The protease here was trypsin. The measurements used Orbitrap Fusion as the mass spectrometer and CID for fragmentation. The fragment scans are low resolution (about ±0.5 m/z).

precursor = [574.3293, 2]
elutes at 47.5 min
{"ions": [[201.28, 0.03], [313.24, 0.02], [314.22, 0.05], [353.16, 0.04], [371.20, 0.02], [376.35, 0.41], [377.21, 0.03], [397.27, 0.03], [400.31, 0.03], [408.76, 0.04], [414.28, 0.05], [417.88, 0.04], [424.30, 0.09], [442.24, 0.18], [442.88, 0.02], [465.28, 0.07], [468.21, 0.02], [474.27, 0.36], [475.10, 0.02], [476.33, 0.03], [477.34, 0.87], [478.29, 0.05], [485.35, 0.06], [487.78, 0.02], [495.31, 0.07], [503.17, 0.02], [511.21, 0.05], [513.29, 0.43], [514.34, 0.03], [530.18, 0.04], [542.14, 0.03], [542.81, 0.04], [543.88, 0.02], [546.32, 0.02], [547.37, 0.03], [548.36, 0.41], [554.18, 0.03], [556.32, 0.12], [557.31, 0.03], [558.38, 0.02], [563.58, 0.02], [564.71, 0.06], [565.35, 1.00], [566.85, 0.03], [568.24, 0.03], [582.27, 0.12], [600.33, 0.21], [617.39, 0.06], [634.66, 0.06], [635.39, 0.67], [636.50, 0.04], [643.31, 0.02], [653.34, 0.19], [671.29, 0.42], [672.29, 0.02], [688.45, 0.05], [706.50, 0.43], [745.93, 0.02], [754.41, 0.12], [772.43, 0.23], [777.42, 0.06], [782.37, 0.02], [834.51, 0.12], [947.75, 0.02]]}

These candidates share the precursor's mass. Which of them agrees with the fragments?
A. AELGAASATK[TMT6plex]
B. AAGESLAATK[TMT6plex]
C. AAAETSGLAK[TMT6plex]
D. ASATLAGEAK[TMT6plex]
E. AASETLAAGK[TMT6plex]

AELGAASATK[TMT6plex], labeled A.

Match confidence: firm
Identified fragments:
314.22 → b3
353.16 → b4-H2O
371.20 → b4
376.35 → y1
377.21 → y1 isotope
414.28 → a5
424.30 → b5-H2O
442.24 → b5
474.27 → y8 2+
477.34 → y2
478.29 → y2 isotope
495.31 → b6-H2O
513.29 → b6
514.34 → b6 isotope
548.36 → y3
565.35 → precursor-H2O 2+
582.27 → b7-H2O
600.33 → b7
617.39 → y4-H2O
635.39 → y4
636.50 → y4 isotope
643.31 → a8
653.34 → b8-H2O
671.29 → b8
672.29 → b8 isotope
688.45 → y5-H2O
706.50 → y5
754.41 → b9-H2O
772.43 → b9
777.42 → y6
834.51 → y7